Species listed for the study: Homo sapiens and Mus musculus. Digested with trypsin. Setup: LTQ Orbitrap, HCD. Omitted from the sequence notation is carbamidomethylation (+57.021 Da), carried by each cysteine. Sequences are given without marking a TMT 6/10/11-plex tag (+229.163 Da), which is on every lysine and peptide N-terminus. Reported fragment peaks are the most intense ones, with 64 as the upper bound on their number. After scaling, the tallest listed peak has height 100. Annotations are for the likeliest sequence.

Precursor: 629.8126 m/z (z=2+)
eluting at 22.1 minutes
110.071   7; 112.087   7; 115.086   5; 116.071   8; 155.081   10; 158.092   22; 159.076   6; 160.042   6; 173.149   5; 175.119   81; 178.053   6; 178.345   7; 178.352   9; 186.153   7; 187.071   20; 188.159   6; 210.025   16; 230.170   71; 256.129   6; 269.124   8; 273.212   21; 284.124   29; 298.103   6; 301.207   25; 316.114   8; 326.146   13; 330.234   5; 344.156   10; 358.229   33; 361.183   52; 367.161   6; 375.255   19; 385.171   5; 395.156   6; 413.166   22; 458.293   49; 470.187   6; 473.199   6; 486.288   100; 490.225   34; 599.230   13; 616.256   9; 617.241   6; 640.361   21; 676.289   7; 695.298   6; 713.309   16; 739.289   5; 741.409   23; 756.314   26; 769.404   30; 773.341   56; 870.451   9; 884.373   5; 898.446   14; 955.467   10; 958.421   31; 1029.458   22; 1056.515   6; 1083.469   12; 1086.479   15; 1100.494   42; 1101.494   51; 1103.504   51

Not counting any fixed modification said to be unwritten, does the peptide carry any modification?
No, nothing to report.

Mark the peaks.
175.119 [y(1) +R], 361.183 [y(3) +GE], 490.225 [y(4) +E], 676.289 [y(6) +GE], 773.341 [y(7) +P], 958.421 [y(9) +GQ], 301.207 [b(1) +A], 358.229 [b(2) +G], 486.288 [b(3) +Q], 640.361 [b(5) +PG], 769.404 [b(6) +E], 898.446 [b(7) +E], 955.467 [b(8) +G], 158.092 [y(1)-NH3], 344.156 [y(3)-NH3], 473.199 [y(4)-NH3], 756.314 [y(7)-NH3], 884.373 [y(8)-NH3], 273.212 [a(1)], 330.234 [a(2)], 458.293 [a(3)], 741.409 [a(6)], 870.451 [a(7)], 155.081 [internal PG], 159.076 [internal GE-CO], 187.071 [internal GE], 284.124 [internal PGE], 298.103 [internal GEE-H2O], 316.114 [internal GEE], 413.166 [internal PGEE], 470.187 [internal PGEEG], 599.230 [internal PGEEGE], 112.087 [Imm-R-NH3], 230.170 [cleaved tag]

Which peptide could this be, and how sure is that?
  AGQPGEEGER (prob. 99%)

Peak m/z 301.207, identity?
m/z 301.207 is b(1): the first residue (A), charge 1+.

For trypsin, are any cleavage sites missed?
Count: 0.